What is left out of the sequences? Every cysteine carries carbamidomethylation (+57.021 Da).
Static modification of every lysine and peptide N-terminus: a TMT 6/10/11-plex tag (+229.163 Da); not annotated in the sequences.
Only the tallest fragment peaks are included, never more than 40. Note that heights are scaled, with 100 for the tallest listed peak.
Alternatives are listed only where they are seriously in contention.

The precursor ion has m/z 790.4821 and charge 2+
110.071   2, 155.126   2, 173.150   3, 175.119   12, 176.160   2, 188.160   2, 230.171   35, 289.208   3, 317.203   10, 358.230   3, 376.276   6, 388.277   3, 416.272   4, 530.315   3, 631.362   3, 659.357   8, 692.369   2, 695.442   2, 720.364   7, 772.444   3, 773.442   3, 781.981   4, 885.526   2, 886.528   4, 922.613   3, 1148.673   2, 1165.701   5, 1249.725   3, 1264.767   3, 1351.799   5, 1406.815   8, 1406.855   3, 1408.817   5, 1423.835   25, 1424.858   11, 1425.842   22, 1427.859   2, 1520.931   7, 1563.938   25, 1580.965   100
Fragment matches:
m/z 175.119: y1
m/z 695.442: y3
m/z 317.203: b1
m/z 416.272: b2
m/z 530.315: b3
m/z 659.357: b4
m/z 772.444: b5
m/z 885.526: b6
m/z 289.208: a1
m/z 388.277: a2
m/z 631.362: a4
m/z 230.171: whole tag
Match: SVNELIYKR 99%
Chemical formula: C66[13C]8H124N16[15N]2O19
Calculated monoisotopic mass: 1578.9499 Da
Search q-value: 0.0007
Protein's organism: Homo sapiens
Neutral mass: 1578.950 Da

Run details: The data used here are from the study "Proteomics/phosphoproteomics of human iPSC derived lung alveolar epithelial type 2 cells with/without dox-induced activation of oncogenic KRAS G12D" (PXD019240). Sample species: Homo sapiens. Conditions of this sample: strain: iPSC line with NKX2-1 GFP and SFTPC tdTomato reporters; material: iPSC-derived alveolar epithelial type 2 cells; genotype: doxycycline-inducible KRAS G12D in AAVS1; extract: whole proteome; tmt mix: doxycycline vs vehicle. Proteolysis was carried out with trypsin. Spectrometer: Q Exactive HF-X. Fragments with a clear isotope pattern were recalculated as singly charged ions.